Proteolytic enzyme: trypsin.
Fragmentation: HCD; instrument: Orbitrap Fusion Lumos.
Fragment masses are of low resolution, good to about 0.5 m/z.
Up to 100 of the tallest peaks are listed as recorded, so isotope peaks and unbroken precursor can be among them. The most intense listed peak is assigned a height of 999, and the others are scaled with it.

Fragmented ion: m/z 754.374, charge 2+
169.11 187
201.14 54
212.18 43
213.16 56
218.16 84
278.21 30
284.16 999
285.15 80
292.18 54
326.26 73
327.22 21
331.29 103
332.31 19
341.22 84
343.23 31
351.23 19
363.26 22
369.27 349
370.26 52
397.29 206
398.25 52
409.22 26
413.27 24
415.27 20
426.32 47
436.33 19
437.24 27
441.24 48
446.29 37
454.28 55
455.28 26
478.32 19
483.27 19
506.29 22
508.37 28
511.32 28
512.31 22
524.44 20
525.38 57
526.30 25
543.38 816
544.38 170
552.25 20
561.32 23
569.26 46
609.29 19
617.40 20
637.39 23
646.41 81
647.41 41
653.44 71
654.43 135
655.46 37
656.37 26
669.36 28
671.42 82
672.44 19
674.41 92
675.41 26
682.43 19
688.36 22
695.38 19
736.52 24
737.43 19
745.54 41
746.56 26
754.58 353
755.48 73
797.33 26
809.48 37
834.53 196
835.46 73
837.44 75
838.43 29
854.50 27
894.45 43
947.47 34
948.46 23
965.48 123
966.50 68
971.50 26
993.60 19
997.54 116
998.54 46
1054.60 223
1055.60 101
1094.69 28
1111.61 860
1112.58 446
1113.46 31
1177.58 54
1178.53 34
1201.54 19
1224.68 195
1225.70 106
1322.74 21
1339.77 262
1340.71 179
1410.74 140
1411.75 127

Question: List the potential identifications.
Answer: PADIGGYYQPDLAK 99%

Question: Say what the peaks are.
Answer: 169.11 [b2+]; 201.14 [y2-NH3+]; 218.16 [y2+]; 284.16 [b3+]; 331.29 [y3+]; 369.27 [a4+]; 397.29 [b4+]; 398.25 [b4+ M+1]; 426.32 [a5+]; 436.33 [b5-H2O+]; 446.29 [y4+]; 454.28 [b5+]; 511.32 [b6+]; 525.38 [y5-H2O+]; 543.38 [y5+]; 544.38 [y5+ M+1]; 646.41 [a7+]; 653.44 [y6-H2O+]; 654.43 [y6-NH3+]; 655.46 [y6-NH3+ M+1]; 671.42 [y6+]; 672.44 [y6+ M+1]; 674.41 [b7+]; 675.41 [b7+ M+1]; 745.54 [precursor-H2O++]; 809.48 [a8+]; 834.53 [y7+]; 835.46 [y7+ M+1]; 837.44 [b8+]; 838.43 [b8+ M+1]; 947.47 [b9-H2O+]; 965.48 [b9+]; 966.50 [b9+ M+1]; 997.54 [y8+]; 998.54 [y8+ M+1]; 1054.60 [y9+]; 1055.60 [y9+ M+1]; 1111.61 [y10+]; 1112.58 [y10+ M+1]; 1177.58 [b11+]; 1178.53 [b11+ M+1]; 1224.68 [y11+]; 1225.70 [y11+ M+1]; 1322.74 [y12-NH3+]; 1339.77 [y12+]; 1340.71 [y12+ M+1]; 1410.74 [y13+]; 1411.75 [y13+ M+1]

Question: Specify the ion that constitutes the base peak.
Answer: m/z 284.16 corresponds to b3+, i.e. the first 3 residues (PAD), charge 1+.